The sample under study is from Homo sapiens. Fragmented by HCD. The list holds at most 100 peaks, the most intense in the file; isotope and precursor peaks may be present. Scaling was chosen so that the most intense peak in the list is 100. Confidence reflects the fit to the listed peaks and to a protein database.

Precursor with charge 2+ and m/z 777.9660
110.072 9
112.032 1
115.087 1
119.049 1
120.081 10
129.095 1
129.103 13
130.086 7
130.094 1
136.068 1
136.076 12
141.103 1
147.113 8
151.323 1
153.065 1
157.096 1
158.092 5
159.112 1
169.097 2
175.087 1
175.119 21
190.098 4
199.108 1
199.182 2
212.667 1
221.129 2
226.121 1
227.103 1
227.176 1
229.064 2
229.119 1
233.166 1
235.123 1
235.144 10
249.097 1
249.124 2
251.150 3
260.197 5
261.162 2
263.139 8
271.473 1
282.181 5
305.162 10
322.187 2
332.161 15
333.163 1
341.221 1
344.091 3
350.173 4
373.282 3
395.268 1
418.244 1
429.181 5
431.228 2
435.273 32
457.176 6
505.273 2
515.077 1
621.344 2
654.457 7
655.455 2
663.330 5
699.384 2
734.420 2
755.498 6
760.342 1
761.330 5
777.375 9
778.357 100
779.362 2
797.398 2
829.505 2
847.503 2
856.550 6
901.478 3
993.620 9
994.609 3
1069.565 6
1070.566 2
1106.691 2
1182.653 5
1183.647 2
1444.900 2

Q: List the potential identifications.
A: VYSVLHTTPAILLK
ID confidence: 99%

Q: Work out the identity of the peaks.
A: 147.113 y1, 260.197 y2, 373.282 y3, 654.457 y6, 755.498 y7, 856.550 y8, 993.620 y9, 1106.691 y10, 263.139 b2, 350.173 b3, 699.384 b6, 901.478 b8, 1069.565 b10, 1182.653 b11, 129.103 y1-18, 130.086 y1-17, 332.161 b3-18, 431.228 b4-18, 235.144 a2, 141.103 int. PA-28, 169.097 int. PA, 199.108 int. TP, 199.182 int. IL-28, 227.176 int. IL, 251.150 int. LH, 282.181 int. PAI, 395.268 int. PAIL, 110.072 Imm-H, 136.076 Imm-Y, 333.163 b3-18 13C, 655.455 y6 13C, 1070.566 b10 13C, 1183.647 b11 13C